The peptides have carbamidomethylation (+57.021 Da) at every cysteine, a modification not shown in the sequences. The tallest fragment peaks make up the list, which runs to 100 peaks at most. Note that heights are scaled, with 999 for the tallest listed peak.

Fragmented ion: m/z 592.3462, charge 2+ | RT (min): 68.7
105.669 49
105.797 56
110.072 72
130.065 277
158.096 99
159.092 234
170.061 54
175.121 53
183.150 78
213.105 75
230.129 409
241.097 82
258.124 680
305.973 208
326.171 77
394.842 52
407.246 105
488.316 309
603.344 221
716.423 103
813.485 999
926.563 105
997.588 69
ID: WALPLDLSIR
P(correct): 0.99
Modifications: none
Formula: C56H90N14O14
Monoisotopic mass: 1182.6761 Da
Precursor error: +1.5 ppm
Matched intensity: 75%
Bond coverage: 7 of 9
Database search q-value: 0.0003
Species: Homo sapiens
Observed mass: 1182.678 Da
Labelled peaks: 159.092: imm(W), 175.121: y1, 230.129: a2, 258.124: b2, 326.171: internal-PLD, 407.246: y7²⁺, 488.316: y4, 603.344: y5, 716.423: y6, 813.485: y7, 926.563: y8, 997.588: y9

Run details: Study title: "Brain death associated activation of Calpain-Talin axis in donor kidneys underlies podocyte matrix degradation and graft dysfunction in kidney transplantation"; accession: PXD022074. Sample: Homo sapiens. Sample details: run type: fraction series; material: kidney cortex biopsy, pooled; fraction: gel slice 09. Proteolytic enzyme: trypsin. Instrument = Q Exactive HF.